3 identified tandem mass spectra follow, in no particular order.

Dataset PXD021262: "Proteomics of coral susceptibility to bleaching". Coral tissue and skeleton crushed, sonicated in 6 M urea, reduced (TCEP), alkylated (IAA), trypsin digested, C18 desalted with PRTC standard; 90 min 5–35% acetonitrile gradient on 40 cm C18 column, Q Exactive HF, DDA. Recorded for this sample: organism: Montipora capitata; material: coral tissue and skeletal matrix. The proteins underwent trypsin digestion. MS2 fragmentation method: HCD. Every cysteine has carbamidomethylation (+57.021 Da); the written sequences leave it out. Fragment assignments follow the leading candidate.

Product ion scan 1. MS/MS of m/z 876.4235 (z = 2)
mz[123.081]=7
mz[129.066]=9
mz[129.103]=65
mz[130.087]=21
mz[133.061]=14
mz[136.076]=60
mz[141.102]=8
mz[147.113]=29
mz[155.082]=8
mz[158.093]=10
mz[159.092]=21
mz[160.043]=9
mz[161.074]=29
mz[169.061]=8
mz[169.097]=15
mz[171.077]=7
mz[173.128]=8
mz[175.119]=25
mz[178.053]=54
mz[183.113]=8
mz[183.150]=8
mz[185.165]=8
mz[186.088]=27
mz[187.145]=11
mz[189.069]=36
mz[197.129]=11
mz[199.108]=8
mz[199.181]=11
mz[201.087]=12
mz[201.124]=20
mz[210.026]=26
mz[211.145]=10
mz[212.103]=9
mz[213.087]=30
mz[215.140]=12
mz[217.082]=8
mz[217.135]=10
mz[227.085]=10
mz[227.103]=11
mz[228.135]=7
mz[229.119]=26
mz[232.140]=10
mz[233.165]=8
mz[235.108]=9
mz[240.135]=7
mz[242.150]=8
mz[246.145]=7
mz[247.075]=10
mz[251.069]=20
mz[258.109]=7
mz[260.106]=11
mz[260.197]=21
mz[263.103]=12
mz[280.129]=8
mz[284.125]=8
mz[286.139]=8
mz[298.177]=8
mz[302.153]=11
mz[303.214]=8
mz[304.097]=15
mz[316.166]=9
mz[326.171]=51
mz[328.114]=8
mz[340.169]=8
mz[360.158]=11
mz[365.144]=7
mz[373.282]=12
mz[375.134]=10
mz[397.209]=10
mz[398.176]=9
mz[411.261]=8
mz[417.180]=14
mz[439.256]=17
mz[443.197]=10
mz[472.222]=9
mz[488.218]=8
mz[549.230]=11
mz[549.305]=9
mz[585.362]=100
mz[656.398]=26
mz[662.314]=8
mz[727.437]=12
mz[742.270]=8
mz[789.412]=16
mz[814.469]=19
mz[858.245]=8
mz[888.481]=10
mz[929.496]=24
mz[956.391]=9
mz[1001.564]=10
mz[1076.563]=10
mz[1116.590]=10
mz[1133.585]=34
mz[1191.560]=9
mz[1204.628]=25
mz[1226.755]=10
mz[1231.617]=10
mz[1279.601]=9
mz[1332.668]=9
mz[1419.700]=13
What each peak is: 175.119 [y1 +R], 303.214 [y2 +K], 789.412 [y6], 888.481 [y7 +V], 1001.564 [y8 +L], 1116.590 [y9 +D], 1231.617 [y10 +D], 1332.668 [y11 +T], 1419.700 [y12 +S], 186.088 [b2 +GQ], 169.061 [b2-NH3], 158.093 [a2]
Match: GQFSTDDLVEEVEKR (highly likely)
Modifications: none
Measured neutral mass: 1750.832 Da
Residues whose order the peaks leave open: G1-Q2, E10-E13

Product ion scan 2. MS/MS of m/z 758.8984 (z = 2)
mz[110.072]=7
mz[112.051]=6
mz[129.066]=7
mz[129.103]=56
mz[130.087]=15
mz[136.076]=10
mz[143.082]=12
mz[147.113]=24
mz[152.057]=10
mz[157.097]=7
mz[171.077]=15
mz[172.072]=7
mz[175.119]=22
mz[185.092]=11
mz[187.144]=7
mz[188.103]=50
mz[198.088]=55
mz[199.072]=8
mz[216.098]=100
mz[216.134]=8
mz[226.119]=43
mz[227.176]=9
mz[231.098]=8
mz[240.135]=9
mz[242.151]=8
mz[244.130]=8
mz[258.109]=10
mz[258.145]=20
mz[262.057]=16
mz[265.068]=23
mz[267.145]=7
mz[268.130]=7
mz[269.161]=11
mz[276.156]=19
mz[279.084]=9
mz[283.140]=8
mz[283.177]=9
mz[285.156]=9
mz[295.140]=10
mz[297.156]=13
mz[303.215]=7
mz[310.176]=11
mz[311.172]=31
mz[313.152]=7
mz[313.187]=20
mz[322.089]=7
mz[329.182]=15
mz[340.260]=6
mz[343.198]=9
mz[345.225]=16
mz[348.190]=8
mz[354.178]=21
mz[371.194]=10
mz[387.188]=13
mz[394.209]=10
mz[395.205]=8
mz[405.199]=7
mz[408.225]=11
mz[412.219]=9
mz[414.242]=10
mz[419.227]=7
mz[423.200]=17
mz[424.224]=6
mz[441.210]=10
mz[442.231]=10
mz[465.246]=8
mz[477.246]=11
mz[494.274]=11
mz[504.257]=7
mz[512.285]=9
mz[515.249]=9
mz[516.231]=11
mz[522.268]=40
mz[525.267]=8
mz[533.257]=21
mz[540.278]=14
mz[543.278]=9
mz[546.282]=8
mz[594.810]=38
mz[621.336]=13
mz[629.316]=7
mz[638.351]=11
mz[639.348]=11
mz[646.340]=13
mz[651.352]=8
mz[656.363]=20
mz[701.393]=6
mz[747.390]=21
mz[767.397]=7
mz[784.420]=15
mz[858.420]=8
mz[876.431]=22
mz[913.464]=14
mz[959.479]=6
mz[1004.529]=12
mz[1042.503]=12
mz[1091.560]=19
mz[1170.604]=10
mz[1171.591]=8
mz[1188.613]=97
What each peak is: 147.113 [y1 +K], 276.156 [y2 +E], 533.257 [y4 +EQ], 646.340 [y5 +I], 747.390 [y6 +T], 876.431 [y7 +E], 1004.529 [y8 +K], 1091.560 [y9 +S], 546.282 [y9(2+)], 1188.613 [y10 +P], 594.810 [y10(2+)], 651.352 [y11(2+) +L], 216.098 [b2 +NT], 329.182 [b3 +L], 129.103 [y1-H2O], 130.087 [y1-NH3], 258.145 [y2-H2O], 387.188 [y3-NH3], 515.249 [y4-H2O], 516.231 [y4-NH3], 629.316 [y5-NH3], 858.420 [y7-H2O], 1170.604 [y10-H2O], 1171.591 [y10-NH3], 198.088 [b2-H2O], 199.072 [b2-NH3], 311.172 [b3-H2O], 408.225 [b4-H2O], 188.103 [a2], 157.097 [int(PS-CO)], 185.092 [int(PS)], 216.134 [int(SK)], 231.098 [int(ET)], 258.109 [int(EQ)], 313.187 [int(PSK)], 371.194 [int(IEQ)], 442.231 [int(PSKE)], 543.278 [int(PSKET)], 656.363 [int(PSKETI)]
Match: NTLPSKETIEQEK (almost certain)
Modifications: none
Measured neutral mass: 1515.782 Da
Residues whose order the peaks leave open: N1-T2, E10-Q11

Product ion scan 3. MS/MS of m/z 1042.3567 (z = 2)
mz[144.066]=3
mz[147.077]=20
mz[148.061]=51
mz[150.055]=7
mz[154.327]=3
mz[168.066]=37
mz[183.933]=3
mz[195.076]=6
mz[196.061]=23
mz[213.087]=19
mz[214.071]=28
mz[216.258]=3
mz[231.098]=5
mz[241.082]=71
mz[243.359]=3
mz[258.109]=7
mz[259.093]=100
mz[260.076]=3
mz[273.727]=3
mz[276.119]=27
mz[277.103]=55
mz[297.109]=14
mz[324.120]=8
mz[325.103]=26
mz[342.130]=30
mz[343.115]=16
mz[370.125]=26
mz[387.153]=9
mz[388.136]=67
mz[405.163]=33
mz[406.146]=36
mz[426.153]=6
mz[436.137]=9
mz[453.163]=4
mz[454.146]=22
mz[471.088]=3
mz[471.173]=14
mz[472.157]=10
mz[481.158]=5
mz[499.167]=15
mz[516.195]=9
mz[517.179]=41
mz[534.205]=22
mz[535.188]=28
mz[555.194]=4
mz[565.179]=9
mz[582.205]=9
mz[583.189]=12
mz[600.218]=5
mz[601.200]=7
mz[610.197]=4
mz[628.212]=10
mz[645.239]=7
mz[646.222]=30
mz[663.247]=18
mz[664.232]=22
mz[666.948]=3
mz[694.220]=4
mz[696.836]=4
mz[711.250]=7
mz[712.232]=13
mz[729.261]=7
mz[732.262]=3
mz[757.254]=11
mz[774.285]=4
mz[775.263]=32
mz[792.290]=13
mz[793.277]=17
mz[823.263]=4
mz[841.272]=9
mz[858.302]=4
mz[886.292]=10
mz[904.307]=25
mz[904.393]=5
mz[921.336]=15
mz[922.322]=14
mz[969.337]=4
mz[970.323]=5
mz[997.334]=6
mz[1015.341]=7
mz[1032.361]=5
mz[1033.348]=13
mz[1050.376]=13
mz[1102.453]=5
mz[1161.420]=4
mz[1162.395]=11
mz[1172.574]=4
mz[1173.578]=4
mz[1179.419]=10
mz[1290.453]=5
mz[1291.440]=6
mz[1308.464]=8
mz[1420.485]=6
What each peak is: 148.061 [y1 +E], 277.103 [y2 +E], 406.146 [y3 +E], 535.188 [y4 +E], 664.232 [y5 +E], 793.277 [y6 +E], 922.322 [y7 +E], 259.093 [b2 +EE], 388.136 [b3 +E], 517.179 [b4 +E], 646.222 [b5 +E], 775.263 [b6 +E], 904.307 [b7 +E], 1033.348 [b8 +E], 1162.395 [b9 +E], 1291.440 [b10 +E], 1420.485 [b11 +E], 241.082 [b2-H2O], 370.125 [b3-H2O], 499.167 [b4-H2O], 628.212 [b5-H2O], 757.254 [b6-H2O], 886.292 [b7-H2O], 1015.341 [b8-H2O], 231.098 [a2]
Match: EEEEEEEEEEEEEEEE (almost certain)
Modifications: none
Measured neutral mass: 2082.699 Da
Residues whose order the peaks leave open: none